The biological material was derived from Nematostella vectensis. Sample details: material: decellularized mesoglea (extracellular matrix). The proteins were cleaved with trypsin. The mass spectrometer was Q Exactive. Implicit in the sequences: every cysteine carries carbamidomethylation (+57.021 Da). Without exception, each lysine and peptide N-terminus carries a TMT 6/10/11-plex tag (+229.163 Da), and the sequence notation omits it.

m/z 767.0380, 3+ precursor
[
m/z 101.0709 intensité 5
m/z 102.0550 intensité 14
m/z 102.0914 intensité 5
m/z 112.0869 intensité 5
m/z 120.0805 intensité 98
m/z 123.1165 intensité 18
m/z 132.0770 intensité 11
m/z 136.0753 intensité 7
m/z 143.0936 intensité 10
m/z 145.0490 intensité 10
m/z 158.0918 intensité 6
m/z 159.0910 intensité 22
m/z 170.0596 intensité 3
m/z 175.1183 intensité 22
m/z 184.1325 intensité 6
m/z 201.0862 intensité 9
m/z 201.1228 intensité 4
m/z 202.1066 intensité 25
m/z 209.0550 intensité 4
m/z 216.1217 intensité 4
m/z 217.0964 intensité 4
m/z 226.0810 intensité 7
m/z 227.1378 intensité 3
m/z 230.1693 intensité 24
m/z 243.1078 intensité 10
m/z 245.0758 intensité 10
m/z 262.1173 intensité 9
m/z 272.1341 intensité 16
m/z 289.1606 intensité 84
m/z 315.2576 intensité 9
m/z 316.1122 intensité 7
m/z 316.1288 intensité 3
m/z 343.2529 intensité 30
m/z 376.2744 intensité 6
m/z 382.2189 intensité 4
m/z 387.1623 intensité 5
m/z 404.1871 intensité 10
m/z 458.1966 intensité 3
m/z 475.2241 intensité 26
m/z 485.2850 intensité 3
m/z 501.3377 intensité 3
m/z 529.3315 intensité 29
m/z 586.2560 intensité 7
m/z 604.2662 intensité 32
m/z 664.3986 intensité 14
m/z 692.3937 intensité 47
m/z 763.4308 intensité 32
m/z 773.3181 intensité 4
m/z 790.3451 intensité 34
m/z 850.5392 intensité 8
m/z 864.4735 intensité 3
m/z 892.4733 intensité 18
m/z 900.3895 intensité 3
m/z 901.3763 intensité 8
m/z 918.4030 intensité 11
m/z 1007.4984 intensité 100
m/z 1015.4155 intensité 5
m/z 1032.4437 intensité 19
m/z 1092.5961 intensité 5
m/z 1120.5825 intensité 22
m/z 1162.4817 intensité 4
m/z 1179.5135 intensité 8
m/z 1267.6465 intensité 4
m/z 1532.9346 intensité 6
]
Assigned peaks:
175.1183	y1
289.1606	y2
404.1871	y3
475.2241	y4
604.2662	y5
790.3451	y6
918.4030	y7
1032.4437	y8
1179.5135	y9
343.2529	b1
529.3315	b2
692.3937	b3
763.4308	b4
892.4733	b5
1007.4984	b6
1120.5825	b7
1267.6465	b8
158.0918	y1-17
272.1341	y2-17
387.1623	y3-17
458.1966	y4-17
586.2560	y5-18
773.3181	y6-17
900.3895	y7-18
901.3763	y7-17
1015.4155	y8-17
1162.4817	y9-17
315.2576	a1
501.3377	a2
664.3986	a3
864.4735	a5
201.0862	int. AE
243.1078	int. NQ
245.0758	int. ED
262.1173	int. FN
316.1122	int. AED
316.1288	int. WE
101.0709	immonium Q
102.0550	immonium E
112.0869	immonium R-17
120.0805	immonium F
136.0753	immonium Y
159.0910	immonium W
230.1693	cleaved tag
Ranking: {"LWYAEDLFNQWEADNR": "99%"}
Mods: only the fixed ones
Calculated mass: 2298.0908 Da
Explained intensity: 85%
Backbone bonds with an ion: 15 of 15
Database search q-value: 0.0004
Source protein: Uncharacterized protein (NEMVEDRAFT_v1g245862, A7SKF1)
Location: 152-167
Species: Nematostella vectensis
Observed mass: 2298.092 Da
Order not shown by the fragments: none